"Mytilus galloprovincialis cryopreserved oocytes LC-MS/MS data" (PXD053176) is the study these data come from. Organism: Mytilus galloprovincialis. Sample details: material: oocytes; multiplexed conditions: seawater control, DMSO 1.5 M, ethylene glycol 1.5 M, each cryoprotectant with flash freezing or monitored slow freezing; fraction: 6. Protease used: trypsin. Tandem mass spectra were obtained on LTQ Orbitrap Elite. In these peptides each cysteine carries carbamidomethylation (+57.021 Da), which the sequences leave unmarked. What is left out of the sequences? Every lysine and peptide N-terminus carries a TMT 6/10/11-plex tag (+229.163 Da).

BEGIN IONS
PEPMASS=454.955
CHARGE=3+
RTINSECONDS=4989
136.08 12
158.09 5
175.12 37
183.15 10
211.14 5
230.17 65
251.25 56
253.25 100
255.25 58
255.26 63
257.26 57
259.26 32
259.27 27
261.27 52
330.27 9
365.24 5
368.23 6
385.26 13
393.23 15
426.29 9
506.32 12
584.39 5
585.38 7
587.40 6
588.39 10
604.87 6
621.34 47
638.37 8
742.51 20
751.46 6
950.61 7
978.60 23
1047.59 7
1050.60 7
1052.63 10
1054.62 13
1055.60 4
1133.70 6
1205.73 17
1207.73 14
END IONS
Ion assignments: 136.08: Imm-Y | 158.09: y1-NH3 | 175.12: y1 | 230.17: intact tag | 365.24: a1 | 368.23: y3-NH3 | 385.26: y3 | 393.23: b1 | 506.32: b2 | 621.34: b3 | 742.51: y4 | 950.61: a4 | 978.60: b4
Proposed peptide: YLDKPIR (99%)
Elemental formula: C58[13C]8H109N13[15N]2O15
Calculated mass: 1361.8437 Da
Matched intensity: 31%
Cleavages seen: 5 of 6
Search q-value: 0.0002
Order not shown by the fragments: P5-I6